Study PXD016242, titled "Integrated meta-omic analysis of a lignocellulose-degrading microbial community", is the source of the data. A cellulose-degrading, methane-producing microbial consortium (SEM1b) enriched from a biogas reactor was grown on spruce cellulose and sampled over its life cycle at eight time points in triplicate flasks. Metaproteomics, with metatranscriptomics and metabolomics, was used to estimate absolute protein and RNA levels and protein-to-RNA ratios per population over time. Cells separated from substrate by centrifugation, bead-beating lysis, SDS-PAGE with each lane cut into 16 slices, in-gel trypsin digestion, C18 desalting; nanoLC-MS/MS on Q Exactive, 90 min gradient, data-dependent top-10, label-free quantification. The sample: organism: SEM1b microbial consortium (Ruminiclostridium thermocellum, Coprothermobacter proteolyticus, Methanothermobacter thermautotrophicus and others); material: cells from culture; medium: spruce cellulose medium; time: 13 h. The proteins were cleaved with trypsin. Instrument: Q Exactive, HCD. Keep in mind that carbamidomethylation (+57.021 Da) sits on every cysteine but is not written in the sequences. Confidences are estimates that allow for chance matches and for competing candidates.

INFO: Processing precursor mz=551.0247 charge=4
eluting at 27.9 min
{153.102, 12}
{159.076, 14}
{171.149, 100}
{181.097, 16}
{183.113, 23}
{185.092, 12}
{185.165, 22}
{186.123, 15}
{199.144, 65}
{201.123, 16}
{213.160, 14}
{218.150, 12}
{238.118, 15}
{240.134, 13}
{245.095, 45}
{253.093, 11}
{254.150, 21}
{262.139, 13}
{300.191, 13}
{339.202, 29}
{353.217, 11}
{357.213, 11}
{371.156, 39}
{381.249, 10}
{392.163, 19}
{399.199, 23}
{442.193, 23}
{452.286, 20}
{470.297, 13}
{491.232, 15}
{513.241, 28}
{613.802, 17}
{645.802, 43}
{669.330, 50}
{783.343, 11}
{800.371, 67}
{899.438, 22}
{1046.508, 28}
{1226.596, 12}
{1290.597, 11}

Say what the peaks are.
171.149 a2, 800.371 y7, 199.144 b2, 669.330 y6, 245.095 internal PM[Oxidation], 645.802 y11++, 371.156 internal PSAD, 513.241 y4, 1046.508 y9, 399.199 y3, 442.193 internal PSADA, 183.113 internal IS-H2O, 185.165 internal VI-CO, 899.438 y8, 452.286 b5-H2O, 392.163 internal PM[Oxidation]F, 613.802 y11-CH4SO++, 201.123 internal IS, 491.232 internal PM[Oxidation]FV, 159.076 internal SA, 213.160 internal VI, 262.139 y2, 470.297 b5, 300.191 internal VIS, 1226.596 y11-CH4SO, 185.092 internal PS, 783.343 y7-NH3, 253.093 internal HD, 1290.597 y11, 381.249 b4-H2O

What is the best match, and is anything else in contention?
  VVISAPSADAPM[Oxidation]FVMGVNHDK: 99%

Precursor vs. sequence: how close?
Expected m/z 551.0237; deviation +1.8 ppm.

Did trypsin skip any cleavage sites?
No missed cleavages.

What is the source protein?
Glyceraldehyde-3-phosphate dehydrogenase (Cthe_0137, A3DBP9, Acetivibrio thermocellus), residues 118 to 138.